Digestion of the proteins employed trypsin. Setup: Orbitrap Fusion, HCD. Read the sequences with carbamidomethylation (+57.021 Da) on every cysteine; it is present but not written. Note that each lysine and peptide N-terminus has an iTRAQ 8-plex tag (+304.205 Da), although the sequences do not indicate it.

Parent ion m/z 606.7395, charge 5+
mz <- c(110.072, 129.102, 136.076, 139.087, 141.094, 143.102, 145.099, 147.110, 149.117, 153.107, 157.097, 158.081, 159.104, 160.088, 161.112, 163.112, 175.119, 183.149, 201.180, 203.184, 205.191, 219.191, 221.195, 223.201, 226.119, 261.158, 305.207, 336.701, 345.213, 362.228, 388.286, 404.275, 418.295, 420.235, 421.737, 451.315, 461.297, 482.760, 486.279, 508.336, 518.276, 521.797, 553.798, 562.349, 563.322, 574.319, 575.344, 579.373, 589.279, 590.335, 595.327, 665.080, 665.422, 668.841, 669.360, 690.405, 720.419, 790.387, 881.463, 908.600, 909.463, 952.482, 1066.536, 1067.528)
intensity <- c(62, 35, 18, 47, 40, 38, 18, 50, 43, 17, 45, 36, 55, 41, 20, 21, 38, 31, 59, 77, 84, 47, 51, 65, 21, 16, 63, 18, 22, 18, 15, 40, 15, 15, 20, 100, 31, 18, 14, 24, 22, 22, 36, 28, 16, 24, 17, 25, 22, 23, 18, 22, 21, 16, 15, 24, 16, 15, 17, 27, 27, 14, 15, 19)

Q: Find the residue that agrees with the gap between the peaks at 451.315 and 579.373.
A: Observed difference: 128.058. Matching residue: glutamine (Q). Residue mass: 128.059.

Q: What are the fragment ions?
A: 336.701 b3-NH3²⁺ | 345.213 b3²⁺ | 418.295 b1 | 451.315 y1 | 482.760 b5²⁺ | 518.276 b6²⁺ | 553.798 b7²⁺ | 562.349 y2-NH3 | 579.373 y2 | 668.841 b9²⁺ | 690.405 y3-NH3 | 790.387 b11²⁺

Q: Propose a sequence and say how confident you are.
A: IRDQM[Oxidation]AATEQDKTPLQQK
Estimated probability: 99%

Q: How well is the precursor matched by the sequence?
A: Computed m/z 606.7421, giving -4.4 ppm error.

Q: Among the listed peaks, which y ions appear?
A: y1 and y2.

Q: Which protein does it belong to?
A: Calcium-transporting ATPase (ATP2A1, A0A8D1AY45), residues 235 to 252 (shared; other genes: 2).

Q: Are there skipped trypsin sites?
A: Total missed: 2 (after R2 and K12).